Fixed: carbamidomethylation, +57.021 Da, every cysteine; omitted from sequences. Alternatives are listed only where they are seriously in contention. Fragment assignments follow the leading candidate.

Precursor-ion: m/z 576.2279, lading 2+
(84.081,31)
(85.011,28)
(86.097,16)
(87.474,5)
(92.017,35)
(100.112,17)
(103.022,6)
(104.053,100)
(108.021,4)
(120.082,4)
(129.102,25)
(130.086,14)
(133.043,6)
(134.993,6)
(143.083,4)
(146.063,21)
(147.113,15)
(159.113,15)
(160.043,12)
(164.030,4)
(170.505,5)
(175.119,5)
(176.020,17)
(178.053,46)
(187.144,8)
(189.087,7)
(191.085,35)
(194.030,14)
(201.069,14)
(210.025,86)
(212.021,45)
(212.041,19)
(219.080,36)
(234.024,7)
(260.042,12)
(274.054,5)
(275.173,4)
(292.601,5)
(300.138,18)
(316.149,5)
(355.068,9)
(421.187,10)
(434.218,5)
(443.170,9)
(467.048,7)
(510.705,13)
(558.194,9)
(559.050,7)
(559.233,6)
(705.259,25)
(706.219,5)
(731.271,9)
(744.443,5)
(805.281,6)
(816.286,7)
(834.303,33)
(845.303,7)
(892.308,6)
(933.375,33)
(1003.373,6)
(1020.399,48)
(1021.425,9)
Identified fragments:
- y1, 147.113
- y3, 421.187
- y4, 558.194
- y5, 705.259
- y6, 834.303
- y7, 933.375
- y8, 1020.399
- y8++, 510.705
- b2, 219.080
- b6, 731.271
- b7, 845.303
- y1-H2O, 129.102
- y1-NH3, 130.086
- y6-H2O, 816.286
- y8-NH3, 1003.373
- b2-H2O, 201.069
- b3-H2O, 300.138
- a2, 191.085
- internal SVE, 316.149
- K-NH3 immonium, 84.081
- M immonium, 104.053
- F immonium, 120.082
- C(cam) immonium, 133.043
Peptide candidates:
1. MSVEFDNCK with a sodium ion in place of a proton (+21.982 Da); the site is not settled | 90%
Protein: Chaperonin 60 subunit beta 1, chloroplastic (CPN60B1, P21240); Location: 265-273; Precursor neutral mass: 1150.441 Da

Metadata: The specimen is from Arabidopsis thaliana. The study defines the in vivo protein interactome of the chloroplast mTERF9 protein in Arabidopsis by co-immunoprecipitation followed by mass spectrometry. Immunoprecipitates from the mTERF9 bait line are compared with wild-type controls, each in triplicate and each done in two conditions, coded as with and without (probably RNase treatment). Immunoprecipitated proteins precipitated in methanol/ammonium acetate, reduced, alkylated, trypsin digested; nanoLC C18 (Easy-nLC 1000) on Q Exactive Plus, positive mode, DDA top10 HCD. enzyme=trypsin.